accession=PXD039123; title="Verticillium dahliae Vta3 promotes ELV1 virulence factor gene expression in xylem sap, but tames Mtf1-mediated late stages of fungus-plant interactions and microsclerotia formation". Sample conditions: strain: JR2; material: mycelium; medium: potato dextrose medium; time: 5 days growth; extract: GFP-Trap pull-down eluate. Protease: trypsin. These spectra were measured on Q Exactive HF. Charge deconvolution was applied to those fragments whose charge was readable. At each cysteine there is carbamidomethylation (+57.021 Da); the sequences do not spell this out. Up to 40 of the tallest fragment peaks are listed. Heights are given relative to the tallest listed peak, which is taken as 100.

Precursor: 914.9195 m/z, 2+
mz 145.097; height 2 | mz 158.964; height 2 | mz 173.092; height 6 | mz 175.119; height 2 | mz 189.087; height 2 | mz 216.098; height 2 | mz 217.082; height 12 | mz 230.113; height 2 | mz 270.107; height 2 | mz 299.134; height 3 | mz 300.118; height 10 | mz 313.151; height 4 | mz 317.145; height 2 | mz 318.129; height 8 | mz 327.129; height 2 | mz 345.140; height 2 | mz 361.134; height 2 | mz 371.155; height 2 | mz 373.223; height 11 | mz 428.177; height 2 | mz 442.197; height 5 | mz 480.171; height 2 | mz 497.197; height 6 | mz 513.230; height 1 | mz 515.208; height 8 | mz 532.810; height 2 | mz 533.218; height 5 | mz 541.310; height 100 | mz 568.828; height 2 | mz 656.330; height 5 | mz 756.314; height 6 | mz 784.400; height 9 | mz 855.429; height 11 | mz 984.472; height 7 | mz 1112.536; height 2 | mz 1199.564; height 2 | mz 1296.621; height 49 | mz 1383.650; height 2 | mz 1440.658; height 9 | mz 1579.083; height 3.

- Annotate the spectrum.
  y1+ 175.119 | y3+ 373.223 | y5+ 541.310 | y6+ 656.330 | y8+ 784.400 | y9+ 855.429 | y10+ 984.472 | y11+ 1112.536 | y12+ 1199.564 | y13+ 1296.621 | y14+ 1383.650 | y15+ 1440.658 | b2+ 217.082 | b3+ 318.129 | b6+ 533.218 | b3-H2O+ 300.118 | b4-H2O+ 371.155 | b5-H2O+ 428.177 | b6-H2O+ 515.208 | a2+ 189.087 | int(TA-CO) 145.097 | int(TA) 173.092 | int(SQ) 216.098 | int(TAG) 230.113 | int(PSQ) 313.151 | int(TAGS) 317.145 | int(SQE-H2O) 327.129 | int(SQE) 345.140 | int(PSQEA) 513.230

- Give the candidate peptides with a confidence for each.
  TDTAGSPSQEAGADPAPTR - 99%